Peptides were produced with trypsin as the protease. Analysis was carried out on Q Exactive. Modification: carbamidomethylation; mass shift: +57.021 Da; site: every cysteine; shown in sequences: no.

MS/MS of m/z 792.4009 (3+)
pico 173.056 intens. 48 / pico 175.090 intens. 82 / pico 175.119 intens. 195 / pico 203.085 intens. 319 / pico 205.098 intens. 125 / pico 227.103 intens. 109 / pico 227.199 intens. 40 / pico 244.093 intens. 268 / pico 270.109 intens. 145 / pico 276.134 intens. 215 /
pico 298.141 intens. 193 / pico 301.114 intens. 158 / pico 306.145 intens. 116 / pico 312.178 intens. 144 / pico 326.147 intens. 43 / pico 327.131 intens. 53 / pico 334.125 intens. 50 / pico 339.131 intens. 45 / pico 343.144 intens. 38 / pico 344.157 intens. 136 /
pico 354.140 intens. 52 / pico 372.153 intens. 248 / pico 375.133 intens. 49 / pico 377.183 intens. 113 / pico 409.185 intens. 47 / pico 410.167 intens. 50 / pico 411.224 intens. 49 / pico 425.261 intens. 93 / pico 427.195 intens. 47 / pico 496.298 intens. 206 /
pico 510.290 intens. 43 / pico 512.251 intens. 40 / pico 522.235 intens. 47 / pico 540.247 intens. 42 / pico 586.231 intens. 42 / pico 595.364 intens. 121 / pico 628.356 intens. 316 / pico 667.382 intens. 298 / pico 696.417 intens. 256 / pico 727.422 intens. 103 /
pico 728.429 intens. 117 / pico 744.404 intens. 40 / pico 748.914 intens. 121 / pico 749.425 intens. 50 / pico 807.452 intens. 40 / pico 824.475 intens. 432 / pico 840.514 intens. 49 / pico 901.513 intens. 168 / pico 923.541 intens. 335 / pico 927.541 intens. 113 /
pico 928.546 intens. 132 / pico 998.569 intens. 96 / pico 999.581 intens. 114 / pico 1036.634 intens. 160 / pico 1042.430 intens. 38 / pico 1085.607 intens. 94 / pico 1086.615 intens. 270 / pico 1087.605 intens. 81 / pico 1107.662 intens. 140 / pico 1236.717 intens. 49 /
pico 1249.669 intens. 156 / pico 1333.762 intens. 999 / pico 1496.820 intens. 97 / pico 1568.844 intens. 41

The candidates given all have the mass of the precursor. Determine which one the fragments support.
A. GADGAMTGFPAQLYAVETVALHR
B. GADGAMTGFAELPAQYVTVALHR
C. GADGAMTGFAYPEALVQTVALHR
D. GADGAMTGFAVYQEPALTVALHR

Candidate C.

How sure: 99%
Fragment assignments: 175.119 is y1, 312.178 is y2, 425.261 is y3, 496.298 is y4, 595.364 is y5, 696.417 is y6, 824.475 is y7, 923.541 is y8, 1036.634 is y9, 1107.662 is y10, 1236.717 is y11, 1333.762 is y12, 667.382 is y12(2+), 1496.820 is y13, 748.914 is y13(2+), 244.093 is b3, 301.114 is b4, 372.153 is b5, 1042.430 is b11, 807.452 is y7-NH3, 354.140 is b5-H2O, 586.231 is b7-H2O, 344.157 is a5, 173.056 is internal DG, 175.090 is internal AM-CO, 203.085 is internal AM, 205.098 is internal GF, 227.103 is internal PE, 276.134 is internal GFA, 298.141 is internal PEA, 306.145 is internal TGF, 375.133 is internal DGAM, 377.183 is internal TGFA, 411.224 is internal PEAL, 510.290 is internal PEALV